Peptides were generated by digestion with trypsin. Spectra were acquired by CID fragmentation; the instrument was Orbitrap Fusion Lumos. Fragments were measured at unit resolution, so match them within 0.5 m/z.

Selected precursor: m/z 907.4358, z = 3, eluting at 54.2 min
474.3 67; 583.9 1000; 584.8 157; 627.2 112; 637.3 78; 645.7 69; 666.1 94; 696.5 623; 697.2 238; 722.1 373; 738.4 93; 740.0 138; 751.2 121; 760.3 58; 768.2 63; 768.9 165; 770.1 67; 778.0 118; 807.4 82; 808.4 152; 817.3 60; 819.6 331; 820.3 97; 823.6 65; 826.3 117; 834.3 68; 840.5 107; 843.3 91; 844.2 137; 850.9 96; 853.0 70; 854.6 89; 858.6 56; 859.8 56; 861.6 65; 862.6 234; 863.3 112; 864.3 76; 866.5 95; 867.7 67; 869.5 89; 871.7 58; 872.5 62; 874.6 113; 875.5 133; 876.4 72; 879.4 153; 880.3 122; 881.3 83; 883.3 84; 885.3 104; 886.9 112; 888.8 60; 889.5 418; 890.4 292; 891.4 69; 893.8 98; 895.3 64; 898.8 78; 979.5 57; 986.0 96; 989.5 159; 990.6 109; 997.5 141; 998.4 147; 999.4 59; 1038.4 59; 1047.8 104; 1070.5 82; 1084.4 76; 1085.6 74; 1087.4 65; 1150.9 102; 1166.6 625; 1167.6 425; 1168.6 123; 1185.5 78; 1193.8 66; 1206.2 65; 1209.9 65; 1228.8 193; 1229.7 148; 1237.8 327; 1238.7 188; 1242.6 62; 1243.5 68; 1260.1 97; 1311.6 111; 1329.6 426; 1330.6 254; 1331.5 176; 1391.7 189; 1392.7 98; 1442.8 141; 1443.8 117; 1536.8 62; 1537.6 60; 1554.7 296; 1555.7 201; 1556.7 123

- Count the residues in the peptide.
  It contains 26 residues.

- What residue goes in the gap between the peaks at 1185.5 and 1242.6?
  Between the peaks lies a gap of 57.1, matching glycine (G), for which the residue mass is 57.0.

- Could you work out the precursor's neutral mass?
  (m/z − 1.00728) × 3 = 2719.286 Da.

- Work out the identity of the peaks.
  474.3 is y4 | 583.9 is y10 2+ | 627.2 is b6 | 637.3 is y5 | 696.5 is y12 2+ | 738.4 is y6 | 740.0 is y13 2+ | 778.0 is b16 2+ | 826.3 is b17 2+ | 862.6 is y16 2+ | 885.3 is y7 | 979.5 is b10-H2O | 997.5 is b10 | 1047.8 is y20 2+ | 1084.4 is b11 | 1166.6 is y10 | 1167.6 is y10 13C | 1185.5 is b12 | 1237.8 is y24 2+ | 1242.6 is b13 | 1311.6 is b14-H2O | 1329.6 is b14 | 1330.6 is b14 13C | 1391.7 is y12 | 1392.7 is y12 13C | 1536.8 is b16-H2O | 1537.6 is b16-H2O 13C | 1554.7 is b16 | 1555.7 is b16 13C

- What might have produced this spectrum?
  {"M(ox)VPPDAPSSVSTGSPQPPSFTYAQQK": 0.99}

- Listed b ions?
  b6, b10, b11, b12, b13, b14, b16 and b17.

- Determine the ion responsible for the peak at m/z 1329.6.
  The peak at m/z 1329.6 is assigned to b14, which represents the first 14 residues (MVPPDAPSSVSTGS), charge 1+.